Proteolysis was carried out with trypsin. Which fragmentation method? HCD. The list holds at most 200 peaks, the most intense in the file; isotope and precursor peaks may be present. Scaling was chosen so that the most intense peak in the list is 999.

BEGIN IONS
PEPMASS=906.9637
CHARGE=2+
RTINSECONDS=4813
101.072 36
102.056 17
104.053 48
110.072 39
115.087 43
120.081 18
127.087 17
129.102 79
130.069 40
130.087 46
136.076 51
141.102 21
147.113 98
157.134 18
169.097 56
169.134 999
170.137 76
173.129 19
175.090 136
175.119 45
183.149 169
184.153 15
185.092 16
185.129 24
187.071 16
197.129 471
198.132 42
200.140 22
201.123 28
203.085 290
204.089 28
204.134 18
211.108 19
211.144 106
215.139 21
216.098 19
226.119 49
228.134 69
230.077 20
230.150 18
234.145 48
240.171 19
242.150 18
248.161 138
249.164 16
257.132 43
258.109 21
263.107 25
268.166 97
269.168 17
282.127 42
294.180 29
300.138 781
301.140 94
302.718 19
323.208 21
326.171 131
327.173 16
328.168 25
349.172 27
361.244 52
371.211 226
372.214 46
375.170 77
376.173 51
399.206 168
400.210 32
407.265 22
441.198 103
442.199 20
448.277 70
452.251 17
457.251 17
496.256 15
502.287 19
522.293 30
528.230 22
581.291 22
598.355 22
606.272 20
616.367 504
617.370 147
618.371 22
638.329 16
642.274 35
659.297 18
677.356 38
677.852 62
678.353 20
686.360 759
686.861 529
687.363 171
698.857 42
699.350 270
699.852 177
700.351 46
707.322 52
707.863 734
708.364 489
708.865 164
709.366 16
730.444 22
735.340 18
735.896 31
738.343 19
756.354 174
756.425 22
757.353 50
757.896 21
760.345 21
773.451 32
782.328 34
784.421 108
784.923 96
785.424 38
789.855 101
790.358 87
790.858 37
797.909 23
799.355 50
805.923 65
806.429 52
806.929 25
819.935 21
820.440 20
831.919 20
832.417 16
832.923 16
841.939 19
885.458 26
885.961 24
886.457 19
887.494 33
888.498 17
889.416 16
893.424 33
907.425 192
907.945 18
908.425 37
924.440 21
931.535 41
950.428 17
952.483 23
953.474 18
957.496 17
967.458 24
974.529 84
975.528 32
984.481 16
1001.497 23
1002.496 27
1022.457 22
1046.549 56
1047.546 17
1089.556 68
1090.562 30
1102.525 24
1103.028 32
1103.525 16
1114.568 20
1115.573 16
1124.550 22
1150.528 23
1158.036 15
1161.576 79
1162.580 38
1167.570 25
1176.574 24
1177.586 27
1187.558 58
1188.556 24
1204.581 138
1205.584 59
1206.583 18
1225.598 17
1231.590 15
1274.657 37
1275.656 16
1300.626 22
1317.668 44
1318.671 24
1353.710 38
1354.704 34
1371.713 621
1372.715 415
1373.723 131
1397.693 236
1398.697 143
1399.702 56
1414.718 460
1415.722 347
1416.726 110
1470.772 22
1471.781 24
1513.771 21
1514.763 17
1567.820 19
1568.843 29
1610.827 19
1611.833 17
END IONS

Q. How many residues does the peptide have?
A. Residue count: 17.

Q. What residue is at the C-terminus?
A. K = lysine.

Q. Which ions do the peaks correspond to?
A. y1 +K = 147.113; y2 +T = 248.161; y3 +L = 361.244; y4 +S = 448.277; y6 +PA = 616.367; y7 +R[Deamidated] = 773.451; y8 +N = 887.494; y9 +S = 974.529; y10 +D = 1089.556; y11 +D = 1204.581; y12 +L = 1317.668; y13 +P = 1414.718; y13^2 = 707.863; y15 +PV = 1610.827; y15^2 = 805.923; b2 +MA = 203.085; b3 +P = 300.138; b4 +V = 399.206; b5 +P = 496.256; y1-18 = 129.102; y1-17 = 130.087; y2-18 = 230.150; y5-17 = 502.287; y6-18 = 598.355; y7-17 = 756.425; y9-17 = 957.496; y11-17 = 1187.558; y13-17 = 1397.693; y13-18^2 = 698.857; y13-17^2 = 699.350; b3-18 = 282.127; b10-18 = 1022.457; a2 = 175.090; a4 = 371.211; int AP-28 = 141.102; int AP = 169.097; int PV-28 = 169.134; int SL-28 = 173.129; int PL-28 = 183.149; int PV = 197.129; int SL = 201.123; int PL = 211.144; int LT = 215.139; int APV = 268.166; int PVP = 294.180; int PLD = 326.171; int PVPL = 407.265; int PLDD = 441.198; int PVPLD = 522.293; int PLDDS = 528.230; int PLDDSN = 642.274; imm. M = 104.053; int PV-28 13C = 170.137; int PL-28 13C = 184.153; int PV 13C = 198.132; b2 13C = 204.089; y2 13C = 249.164; int APV 13C = 269.168; b3 13C = 301.140; int PLD 13C = 327.173; a4 13C = 372.214; b4 13C = 400.210; int PLDD 13C = 442.199; y6 13C = 617.370; y6 13C2 = 618.371; y13-17^2 13C = 699.852; y13-17^2 13C2 = 700.351; y13^2 13C = 708.364; y13^2 13C2 = 708.865; y13^2 13C3 = 709.366; y15^2 13C = 806.429; y15^2 13C2 = 806.929; y8 13C = 888.498; y9 13C = 975.528; y10 13C = 1090.562; y11-17 13C = 1188.556; y11 13C = 1205.584; y11 13C2 = 1206.583; y12 13C = 1318.671; y13-17 13C = 1398.697; y13-17 13C2 = 1399.702; y13 13C = 1415.722; y13 13C2 = 1416.726; y15 13C = 1611.833

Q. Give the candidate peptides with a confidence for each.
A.
1. MAPVPLDDSNR[Deamidated]PASLTK: near certain